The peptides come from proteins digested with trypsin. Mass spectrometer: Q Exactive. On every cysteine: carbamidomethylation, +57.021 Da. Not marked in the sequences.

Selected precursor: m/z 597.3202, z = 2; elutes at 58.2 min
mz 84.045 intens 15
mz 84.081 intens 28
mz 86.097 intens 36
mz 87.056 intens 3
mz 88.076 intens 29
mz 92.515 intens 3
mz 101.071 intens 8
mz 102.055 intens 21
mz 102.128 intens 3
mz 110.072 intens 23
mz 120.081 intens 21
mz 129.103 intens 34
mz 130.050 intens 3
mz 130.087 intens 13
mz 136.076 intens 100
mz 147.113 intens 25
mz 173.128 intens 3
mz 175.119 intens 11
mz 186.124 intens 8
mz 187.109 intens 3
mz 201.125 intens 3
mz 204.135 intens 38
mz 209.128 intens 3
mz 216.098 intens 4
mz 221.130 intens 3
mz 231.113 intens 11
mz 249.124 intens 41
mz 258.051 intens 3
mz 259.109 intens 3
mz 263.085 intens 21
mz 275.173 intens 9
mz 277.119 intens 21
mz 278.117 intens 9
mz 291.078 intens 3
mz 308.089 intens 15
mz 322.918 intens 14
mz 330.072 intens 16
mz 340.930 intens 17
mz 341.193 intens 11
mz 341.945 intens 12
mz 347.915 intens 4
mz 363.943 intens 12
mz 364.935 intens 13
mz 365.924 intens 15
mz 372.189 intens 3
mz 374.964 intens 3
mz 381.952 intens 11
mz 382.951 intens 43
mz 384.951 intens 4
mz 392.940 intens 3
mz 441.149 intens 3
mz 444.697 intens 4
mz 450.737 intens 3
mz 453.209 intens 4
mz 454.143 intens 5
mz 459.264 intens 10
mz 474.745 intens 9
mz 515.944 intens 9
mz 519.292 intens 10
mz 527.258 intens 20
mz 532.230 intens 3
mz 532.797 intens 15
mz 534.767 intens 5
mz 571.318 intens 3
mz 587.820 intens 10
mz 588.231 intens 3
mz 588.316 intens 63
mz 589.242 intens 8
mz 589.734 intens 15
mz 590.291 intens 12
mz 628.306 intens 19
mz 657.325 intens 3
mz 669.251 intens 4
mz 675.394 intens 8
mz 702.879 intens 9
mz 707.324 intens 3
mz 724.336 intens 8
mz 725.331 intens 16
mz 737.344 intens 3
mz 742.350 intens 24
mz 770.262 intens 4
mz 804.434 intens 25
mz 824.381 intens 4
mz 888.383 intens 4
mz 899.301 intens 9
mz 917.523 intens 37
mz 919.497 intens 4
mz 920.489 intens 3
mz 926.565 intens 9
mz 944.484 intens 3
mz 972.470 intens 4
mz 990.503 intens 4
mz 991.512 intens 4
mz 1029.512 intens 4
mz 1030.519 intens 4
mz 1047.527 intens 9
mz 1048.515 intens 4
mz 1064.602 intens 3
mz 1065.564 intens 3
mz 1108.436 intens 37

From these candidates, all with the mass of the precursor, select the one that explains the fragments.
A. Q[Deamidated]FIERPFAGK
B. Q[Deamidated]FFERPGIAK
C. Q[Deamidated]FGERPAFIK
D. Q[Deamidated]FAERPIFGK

A
The counts of b and y ions that match are 13 for A, 7 for B, 7 for C and 9 for D.

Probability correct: 99%
Peak labels: prec-H2O^2+ (588.316), a2 (249.124), y2 (204.135), y8 (917.523), L/I immonium (86.097), y1-H2O (129.103), K-NH3 immonium (84.081), y7 (804.434), y1 (147.113), b2 (277.119), a1 (102.055), F immonium (120.081), y9^2+ (532.797), E-H2O immonium (84.045), y1-NH3 (130.087), y8^2+ (459.264), y5 (519.292), b9 (1047.527), y3 (275.173), y6 (675.394), y2-H2O (186.124), b8 M+1 (991.512), b8 (990.503), b9-H2O M+1 (1030.519), b9-H2O (1029.512), y9 (1064.602), y2-NH3 (187.109), b2-H2O (259.109), b3-H2O (372.189)